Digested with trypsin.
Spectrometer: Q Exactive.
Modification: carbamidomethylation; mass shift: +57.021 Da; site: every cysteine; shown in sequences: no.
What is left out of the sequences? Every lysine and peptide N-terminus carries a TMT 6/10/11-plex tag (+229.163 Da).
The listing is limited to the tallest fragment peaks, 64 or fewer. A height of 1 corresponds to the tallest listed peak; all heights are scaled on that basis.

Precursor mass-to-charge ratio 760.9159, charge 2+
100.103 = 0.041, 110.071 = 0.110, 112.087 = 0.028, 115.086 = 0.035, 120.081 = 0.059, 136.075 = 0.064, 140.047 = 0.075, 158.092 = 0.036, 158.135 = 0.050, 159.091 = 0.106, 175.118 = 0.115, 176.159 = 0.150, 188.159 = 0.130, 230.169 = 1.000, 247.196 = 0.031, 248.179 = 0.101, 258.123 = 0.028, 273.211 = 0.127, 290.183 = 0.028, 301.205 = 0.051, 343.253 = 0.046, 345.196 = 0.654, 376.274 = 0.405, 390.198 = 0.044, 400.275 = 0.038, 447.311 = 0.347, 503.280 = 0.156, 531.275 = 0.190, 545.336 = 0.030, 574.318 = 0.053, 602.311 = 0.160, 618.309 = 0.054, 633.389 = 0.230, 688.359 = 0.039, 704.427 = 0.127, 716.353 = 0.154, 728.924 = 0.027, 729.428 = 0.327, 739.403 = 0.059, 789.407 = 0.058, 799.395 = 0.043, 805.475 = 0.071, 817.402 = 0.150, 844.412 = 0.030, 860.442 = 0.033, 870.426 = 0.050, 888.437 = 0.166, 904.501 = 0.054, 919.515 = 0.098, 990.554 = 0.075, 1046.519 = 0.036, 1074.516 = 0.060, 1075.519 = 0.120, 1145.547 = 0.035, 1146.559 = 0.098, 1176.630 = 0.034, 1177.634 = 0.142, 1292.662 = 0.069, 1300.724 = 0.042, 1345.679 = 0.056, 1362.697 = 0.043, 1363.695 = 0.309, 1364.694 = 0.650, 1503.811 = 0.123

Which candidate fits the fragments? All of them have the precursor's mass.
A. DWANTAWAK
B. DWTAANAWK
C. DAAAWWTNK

Candidate A. b and y ions matched: 16 for A, 8 for B and 4 for C.

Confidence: 99%
Assigned peaks: 159.091 (W immonium) | 230.169 (intact tag) | 258.123 (internal-WA) | 345.196 (b1) | 376.274 (y1) | 447.311 (y2) | 503.280 (a2) | 531.275 (b2) | 574.318 (a3) | 602.311 (b3) | 633.389 (y3) | 688.359 (a4) | 704.427 (y4) | 716.353 (b4) | 789.407 (a5) | 799.395 (b5-H2O) | 805.475 (y5) | 817.402 (b5) | 860.442 (a6) | 870.426 (b6-H2O) | 888.437 (b6) | 919.515 (y6) | 990.554 (y7) | 1046.519 (a7) | 1074.516 (b7) | 1145.547 (b8) | 1176.630 (y8)